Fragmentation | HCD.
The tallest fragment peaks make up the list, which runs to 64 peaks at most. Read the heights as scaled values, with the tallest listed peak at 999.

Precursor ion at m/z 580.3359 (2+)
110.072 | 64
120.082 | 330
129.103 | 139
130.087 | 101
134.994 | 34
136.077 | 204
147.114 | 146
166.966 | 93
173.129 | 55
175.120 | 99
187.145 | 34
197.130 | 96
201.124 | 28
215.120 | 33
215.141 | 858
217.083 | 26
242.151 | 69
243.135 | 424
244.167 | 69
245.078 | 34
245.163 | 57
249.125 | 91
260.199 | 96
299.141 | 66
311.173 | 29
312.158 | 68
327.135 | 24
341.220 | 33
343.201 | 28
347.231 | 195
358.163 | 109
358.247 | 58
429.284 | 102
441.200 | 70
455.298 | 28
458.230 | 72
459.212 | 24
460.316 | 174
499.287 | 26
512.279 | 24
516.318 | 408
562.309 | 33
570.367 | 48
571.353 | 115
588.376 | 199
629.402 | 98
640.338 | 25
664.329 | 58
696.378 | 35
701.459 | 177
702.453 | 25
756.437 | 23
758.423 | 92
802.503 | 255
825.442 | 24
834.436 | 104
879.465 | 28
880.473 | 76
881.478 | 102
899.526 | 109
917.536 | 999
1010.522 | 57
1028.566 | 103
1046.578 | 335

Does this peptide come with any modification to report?
No, there is none to report.

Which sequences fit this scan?
* LEDTLQLSLK: near certain

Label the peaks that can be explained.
[(147.114, "y1"), (260.199, "y2"), (347.231, "y3"), (460.316, "y4"), (588.376, "y5"), (701.459, "y6"), (802.503, "y7"), (917.536, "y8"), (1046.578, "y9"), (243.135, "b2"), (358.163, "b3"), (459.212, "b4"), (129.103, "y1-H2O"), (130.087, "y1-NH3"), (570.367, "y5-H2O"), (571.353, "y5-NH3"), (899.526, "y8-H2O"), (1028.566, "y9-H2O"), (441.200, "b4-H2O"), (215.141, "a2"), (173.129, "internal LS-CO"), (201.124, "internal LS"), (217.083, "internal DT"), (242.151, "internal LQ"), (245.078, "internal ED"), (343.201, "internal TLQ"), (458.230, "internal DTLQ")]

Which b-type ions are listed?
b2, b3 and b4.

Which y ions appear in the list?
y1, y2, y3, y4, y5, y6, y7, y8 and y9.